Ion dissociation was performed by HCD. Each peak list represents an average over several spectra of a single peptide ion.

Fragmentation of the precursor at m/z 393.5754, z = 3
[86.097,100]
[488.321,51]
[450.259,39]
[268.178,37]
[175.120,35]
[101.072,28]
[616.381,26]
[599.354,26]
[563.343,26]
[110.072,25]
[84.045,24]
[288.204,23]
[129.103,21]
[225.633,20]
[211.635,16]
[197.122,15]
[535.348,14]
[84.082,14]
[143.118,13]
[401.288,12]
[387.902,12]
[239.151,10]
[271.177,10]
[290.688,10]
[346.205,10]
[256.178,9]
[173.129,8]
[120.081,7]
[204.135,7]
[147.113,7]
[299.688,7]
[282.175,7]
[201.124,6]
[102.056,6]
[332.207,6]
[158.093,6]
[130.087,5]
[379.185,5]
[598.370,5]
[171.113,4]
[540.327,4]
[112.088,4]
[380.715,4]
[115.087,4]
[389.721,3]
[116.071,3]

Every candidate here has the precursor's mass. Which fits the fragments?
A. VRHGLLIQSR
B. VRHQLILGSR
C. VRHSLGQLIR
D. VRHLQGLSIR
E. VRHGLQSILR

Candidate E: VRHGLQSILR. Matches among the b and y ions: 9 for A, 4 for B, 7 for C, 7 for D and 14 for E.

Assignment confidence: 99%
Fragment matches: Q-NH3 immonium = 84.05; L/I immonium = 86.10; Q immonium = 101.07; H immonium = 110.07; R-NH3 immonium = 112.09; b(2)-NH3++ = 120.08; int. GL-CO = 143.12; y(1)-NH3 = 158.09; int. GL = 171.11; int. SI-CO = 173.13; y(1) = 175.12; b(3)++ = 197.12; int. SI = 201.12; b(4)++ = 225.63; b(2)-NH3 = 239.15; b(2) = 256.18; y(2)-NH3 = 271.18; b(5)++ = 282.18; y(2) = 288.20; y(5)-H2O++ = 299.69; b(6)++ = 346.21; b(7)-H2O++ = 380.72; precursor-NH3+++ = 387.90; b(7)++ = 389.72; y(3) = 401.29; b(4) = 450.26; y(4) = 488.32; a(5) = 535.35; y(9)++ = 540.33; b(5) = 563.34; y(5)-H2O = 598.37; y(5)-NH3 = 599.35; y(5) = 616.38